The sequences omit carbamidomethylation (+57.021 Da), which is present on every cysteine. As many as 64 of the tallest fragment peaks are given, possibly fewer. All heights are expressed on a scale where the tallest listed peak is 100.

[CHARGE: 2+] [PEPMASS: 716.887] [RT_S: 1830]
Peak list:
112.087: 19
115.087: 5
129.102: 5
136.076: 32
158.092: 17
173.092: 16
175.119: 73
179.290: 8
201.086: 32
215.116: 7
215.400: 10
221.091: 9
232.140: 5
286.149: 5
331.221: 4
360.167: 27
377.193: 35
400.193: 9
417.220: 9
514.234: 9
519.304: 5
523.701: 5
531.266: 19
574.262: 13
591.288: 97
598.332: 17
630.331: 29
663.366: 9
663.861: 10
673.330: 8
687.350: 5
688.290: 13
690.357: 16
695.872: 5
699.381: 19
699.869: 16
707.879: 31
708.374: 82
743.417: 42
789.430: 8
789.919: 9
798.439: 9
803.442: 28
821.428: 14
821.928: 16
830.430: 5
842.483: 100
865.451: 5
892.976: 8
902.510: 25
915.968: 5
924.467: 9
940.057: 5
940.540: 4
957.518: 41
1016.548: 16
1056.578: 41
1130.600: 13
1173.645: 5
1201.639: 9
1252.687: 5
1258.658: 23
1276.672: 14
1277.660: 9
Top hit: YGRVDVLVNNAGR, 99%
PTMs: none; Formula: C61H101N21O19; Cleavages seen: 11 of 12; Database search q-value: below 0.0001; From protein: 3-ketoacyl-acyl carrier protein oxidoreductase (Partial match) (FRAAL3642, Q0RJM7); Protein positions: 200-212
Fragment ions:
- 112.087: immonium R-NH3
- 136.076: immonium Y
- 158.092: y1-NH3+
- 175.119: y1+
- 215.116: y2-NH3+
- 221.091: b2+
- 232.140: y2+
- 286.149: y3-NH3+
- 360.167: b3-NH3+
- 377.193: b3+
- 400.193: y4-NH3+
- 417.220: y4+
- 514.234: y5-NH3+
- 531.266: y5+
- 574.262: b5-NH3+
- 591.288: b5+
- 598.332: y11-NH3++
- 630.331: y6+
- 673.330: b6-NH3+
- 690.357: b6+
- 707.879: p-H2O++
- 708.374: p-NH3++
- 743.417: y7+
- 803.442: b7+
- 842.483: y8+
- 902.510: b8+
- 957.518: y9+
- 1016.548: b9+
- 1056.578: y10+
- 1130.600: b10+
- 1173.645: a11+
- 1201.639: b11+
- 1252.687: y12-NH3+
- 1258.658: b12+

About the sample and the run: Species: Frankia alni ACN14a. Proteins briefly run into SDS-PAGE, excised as a single band, trypsin-digested; peptides analysed by nanoLC-MS/MS on a Q Exactive HF. Sample conditions: strain: ACN14a. The digestion used trypsin.